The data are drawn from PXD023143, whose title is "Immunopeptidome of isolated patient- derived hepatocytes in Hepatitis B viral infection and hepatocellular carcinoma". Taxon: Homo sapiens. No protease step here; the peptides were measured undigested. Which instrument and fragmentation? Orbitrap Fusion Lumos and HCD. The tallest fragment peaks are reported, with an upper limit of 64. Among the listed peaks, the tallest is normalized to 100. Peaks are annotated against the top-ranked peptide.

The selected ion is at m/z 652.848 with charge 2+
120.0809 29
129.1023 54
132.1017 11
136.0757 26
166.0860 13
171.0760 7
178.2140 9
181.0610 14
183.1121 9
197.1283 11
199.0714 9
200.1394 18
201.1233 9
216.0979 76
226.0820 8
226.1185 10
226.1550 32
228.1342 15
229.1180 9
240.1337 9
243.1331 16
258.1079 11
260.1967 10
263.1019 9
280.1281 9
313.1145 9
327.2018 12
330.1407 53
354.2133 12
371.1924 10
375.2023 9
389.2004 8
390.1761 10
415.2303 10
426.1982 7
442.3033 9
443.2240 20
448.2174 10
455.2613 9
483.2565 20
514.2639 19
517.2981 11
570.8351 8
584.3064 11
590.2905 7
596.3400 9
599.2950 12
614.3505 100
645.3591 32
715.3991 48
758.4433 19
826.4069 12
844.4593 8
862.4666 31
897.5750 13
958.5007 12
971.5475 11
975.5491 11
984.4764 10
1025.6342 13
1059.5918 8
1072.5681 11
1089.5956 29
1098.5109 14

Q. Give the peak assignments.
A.
132.10: y1
389.20: y3
517.30: y4
614.35: y5
715.40: y6
862.47: y7
975.55: y8
1089.60: y9
216.10: b2
330.14: b3
443.22: b4
590.29: b5
243.13: y2-H2O
371.19: y3-H2O
596.34: y5-H2O
844.46: y7-H2O
1072.57: y9-NH3
199.07: b2-NH3
313.11: b3-NH3
426.20: b4-NH3
514.26: b9-NH3^2
415.23: a4
200.14: int(NL-CO)
226.16: int(PK)
228.13: int(NL)
258.11: int(QE)
327.20: int(TPK)
354.21: int(PKQ)
375.20: int(NLF)
455.26: int(TPKQ)
483.26: int(PKQE)
120.08: imm F

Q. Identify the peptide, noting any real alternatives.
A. SQNLFTPKQEI
Reliability: 0.99
Also possible: none

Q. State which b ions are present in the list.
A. b2, b3, b4 and b5.